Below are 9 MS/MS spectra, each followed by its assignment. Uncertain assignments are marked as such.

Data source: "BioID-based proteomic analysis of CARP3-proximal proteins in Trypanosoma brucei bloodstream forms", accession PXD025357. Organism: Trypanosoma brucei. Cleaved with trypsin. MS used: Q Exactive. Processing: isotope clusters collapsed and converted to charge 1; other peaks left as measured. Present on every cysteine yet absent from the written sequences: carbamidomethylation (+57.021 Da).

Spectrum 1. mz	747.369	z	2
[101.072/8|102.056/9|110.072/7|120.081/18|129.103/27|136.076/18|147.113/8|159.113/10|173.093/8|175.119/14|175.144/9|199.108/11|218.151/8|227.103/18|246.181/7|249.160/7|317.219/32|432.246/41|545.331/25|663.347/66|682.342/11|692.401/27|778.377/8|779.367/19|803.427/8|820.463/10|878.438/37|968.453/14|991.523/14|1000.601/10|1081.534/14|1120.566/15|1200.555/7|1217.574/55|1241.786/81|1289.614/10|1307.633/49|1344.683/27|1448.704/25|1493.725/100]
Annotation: 1493.725 (p); 1307.633 (y11); 129.103 (y1-H2O); 120.081 (imm(F)); 968.453 (y8); 1081.534 (y9); 1289.614 (y11-H2O); 159.113 (a2); 102.056 (imm(E)); 147.113 (y1); 101.072 (imm(Q)); 218.151 (y2)
Leading candidate: SVPELTQQMFDAK
Probability: 85%

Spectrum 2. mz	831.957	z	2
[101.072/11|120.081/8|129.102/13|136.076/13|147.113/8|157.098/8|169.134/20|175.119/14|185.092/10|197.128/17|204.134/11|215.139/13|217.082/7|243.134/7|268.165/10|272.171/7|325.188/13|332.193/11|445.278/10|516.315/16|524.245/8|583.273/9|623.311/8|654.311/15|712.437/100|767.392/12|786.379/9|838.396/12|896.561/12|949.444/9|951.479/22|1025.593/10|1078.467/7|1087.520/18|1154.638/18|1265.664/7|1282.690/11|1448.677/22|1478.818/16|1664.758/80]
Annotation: 712.437 (y7); 951.479 (b9); 169.134 (internal-PV-CO); 1154.638 (y11); 197.128 (internal-PV); 516.315 (y5); 1478.818 (y14); 654.311 (internal-PVQEEA); 129.102 (y1-H2O); 325.188 (internal-PVQ); 838.396 (b8); 896.561 (y9); 332.193 (y3); 204.134 (y2); 101.072 (imm(Q)); 1282.690 (y12); 445.278 (y4); 1025.593 (y10); 185.092 (b2); 268.165 (internal-PVA); 583.273 (internal-PVQEE); 157.098 (a2); 147.113 (y1); 1265.664 (y12-NH3)
Leading candidate: PSPVQEEAIPVALQGK
Probability: 99%

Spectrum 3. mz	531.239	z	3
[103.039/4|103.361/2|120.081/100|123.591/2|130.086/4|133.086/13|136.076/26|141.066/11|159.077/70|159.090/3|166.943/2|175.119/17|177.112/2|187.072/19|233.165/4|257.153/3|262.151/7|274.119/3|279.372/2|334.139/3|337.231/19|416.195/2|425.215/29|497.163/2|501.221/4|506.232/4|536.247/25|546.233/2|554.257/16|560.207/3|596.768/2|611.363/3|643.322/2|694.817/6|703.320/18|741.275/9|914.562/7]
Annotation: 120.081 (imm(F)); 159.077 (a2); 425.215 (y3); 136.076 (imm(Y)); 187.072 (b2); 703.320 (y11 2+); 175.119 (y1); 741.275 (y5); 262.151 (y2); 694.817 (y11-NH3 2+); 501.221 (y7 2+); 334.139 (b3); 560.207 (y4-H2O)
Leading candidate: DAFLGSFLYEYSR plus an aluminium ion in place of three protons (+23.958 Da), site not determined
Probability: 90%

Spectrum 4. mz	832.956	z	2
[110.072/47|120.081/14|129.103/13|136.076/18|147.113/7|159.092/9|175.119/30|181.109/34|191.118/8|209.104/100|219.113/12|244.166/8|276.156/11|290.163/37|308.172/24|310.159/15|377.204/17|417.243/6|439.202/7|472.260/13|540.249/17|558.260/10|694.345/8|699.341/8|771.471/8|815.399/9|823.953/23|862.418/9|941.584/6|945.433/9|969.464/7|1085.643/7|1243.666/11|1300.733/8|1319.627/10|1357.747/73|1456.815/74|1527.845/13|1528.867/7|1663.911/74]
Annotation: 209.104 (b2); 1456.815 (y16); 1357.747 (y15); 110.072 (imm(H)); 290.163 (b3-H2O); 181.109 (a2); 175.119 (y1); 308.172 (b3); 823.953 (p-H2O 2+); 1527.845 (y17); 1300.733 (y14); 771.471 (y7); 1085.643 (y11); 417.243 (y3); 941.584 (y9)
Leading candidate: HAVGGGTGSGLGALLLER
Probability: 99%

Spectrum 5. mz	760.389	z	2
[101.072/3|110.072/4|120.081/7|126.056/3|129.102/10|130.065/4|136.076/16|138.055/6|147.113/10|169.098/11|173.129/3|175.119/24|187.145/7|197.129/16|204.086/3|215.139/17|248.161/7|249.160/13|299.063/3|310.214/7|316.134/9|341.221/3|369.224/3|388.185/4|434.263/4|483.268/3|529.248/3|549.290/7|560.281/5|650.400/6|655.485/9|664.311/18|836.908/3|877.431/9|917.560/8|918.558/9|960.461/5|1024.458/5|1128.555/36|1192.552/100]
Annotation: 1192.552 (y11); 1128.555 (y11-CH4SO); 664.311 (y6); 215.139 (b2); 197.129 (b2-H2O); 169.098 (internal-PA); 129.102 (y1-H2O); 147.113 (y1); 316.134 (internal-PAM(ox)); 877.431 (y8); 248.161 (y2); 549.290 (y5); 187.145 (a2); 310.214 (b3-H2O); 1024.458 (y9); 960.461 (y9-CH4SO); 434.263 (y4); 529.248 (internal-PAM(ox)NV)
Leading candidate: LTIPAM(ox)NVN(deam)DSVTK
Probability: 95%

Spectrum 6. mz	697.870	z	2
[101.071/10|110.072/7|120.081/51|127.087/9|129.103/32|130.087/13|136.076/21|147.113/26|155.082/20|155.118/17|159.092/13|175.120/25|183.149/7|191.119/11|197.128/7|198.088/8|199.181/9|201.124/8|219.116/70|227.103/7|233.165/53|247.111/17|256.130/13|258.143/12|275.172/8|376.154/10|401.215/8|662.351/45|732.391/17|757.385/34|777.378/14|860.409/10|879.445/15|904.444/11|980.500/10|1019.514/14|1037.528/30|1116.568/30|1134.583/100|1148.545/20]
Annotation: 1134.583 (y10); 233.165 (a2); 120.081 (imm(F)); 129.103 (y1-H2O); 1037.528 (y9); 1116.568 (y10-H2O); 147.113 (y1); 155.082 (internal-PG); 732.391 (y6); 1019.514 (y9-H2O); 256.130 (internal-PGT); 130.087 (y1-NH3); 258.143 (y2-NH3); 980.500 (y8); 101.071 (imm(Q)); 127.087 (internal-PG-CO); 275.172 (y2)
Leading candidate: FIPGTFTN(deam)QIQK
Probability: 65%
Runners-up: FIPGTFTNQ(deam)IQK (30%)

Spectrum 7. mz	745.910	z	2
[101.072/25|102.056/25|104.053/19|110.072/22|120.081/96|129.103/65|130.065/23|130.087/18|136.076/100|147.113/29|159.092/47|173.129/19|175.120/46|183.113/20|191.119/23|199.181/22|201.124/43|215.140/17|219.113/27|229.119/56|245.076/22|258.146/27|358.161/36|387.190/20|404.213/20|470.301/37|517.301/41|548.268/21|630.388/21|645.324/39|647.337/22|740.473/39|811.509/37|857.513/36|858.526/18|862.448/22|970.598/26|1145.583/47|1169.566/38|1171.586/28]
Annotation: 136.076 (imm(Y)); 129.103 (y1-H2O); 229.119 (b2); 201.124 (a2); 517.301 (y4); 358.161 (b3); 857.513 (y7); 147.113 (y1); 258.146 (y2-H2O); 970.598 (y8); 101.072 (imm(Q)); 102.056 (imm(E)); 630.388 (y5); 404.213 (y3); 387.190 (y3-NH3); 130.087 (y1-NH3)
Leading candidate: IDEYLNLLLQT(fo)K
Probability: 90%

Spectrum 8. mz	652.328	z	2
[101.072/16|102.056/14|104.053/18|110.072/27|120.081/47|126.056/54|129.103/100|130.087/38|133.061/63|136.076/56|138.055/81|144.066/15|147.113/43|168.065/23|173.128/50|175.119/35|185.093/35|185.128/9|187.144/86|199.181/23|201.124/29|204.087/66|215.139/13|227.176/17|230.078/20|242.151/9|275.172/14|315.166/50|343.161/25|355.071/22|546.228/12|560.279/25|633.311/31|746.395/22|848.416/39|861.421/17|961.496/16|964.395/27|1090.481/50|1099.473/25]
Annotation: 129.103 (y1-H2O); 315.166 (a4); 147.113 (y1); 848.416 (y9); 130.087 (y1-NH3); 343.161 (b4); 230.078 (b3); 961.496 (y10); 101.072 (imm(Q))
Leading candidate: GGDIIAQ(deam)AQSGTGK
Probability: 50%
Runners-up: GGDIIAQAQ(deam)SGTGK (25%)

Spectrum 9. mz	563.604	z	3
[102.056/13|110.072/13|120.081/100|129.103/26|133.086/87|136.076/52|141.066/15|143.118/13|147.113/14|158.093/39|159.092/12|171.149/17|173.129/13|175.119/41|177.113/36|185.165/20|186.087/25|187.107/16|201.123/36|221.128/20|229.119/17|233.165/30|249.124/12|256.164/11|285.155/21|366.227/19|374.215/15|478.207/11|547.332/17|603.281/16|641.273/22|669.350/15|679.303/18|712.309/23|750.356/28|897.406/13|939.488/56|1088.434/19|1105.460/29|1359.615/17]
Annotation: nothing assigned
Leading candidate: unknown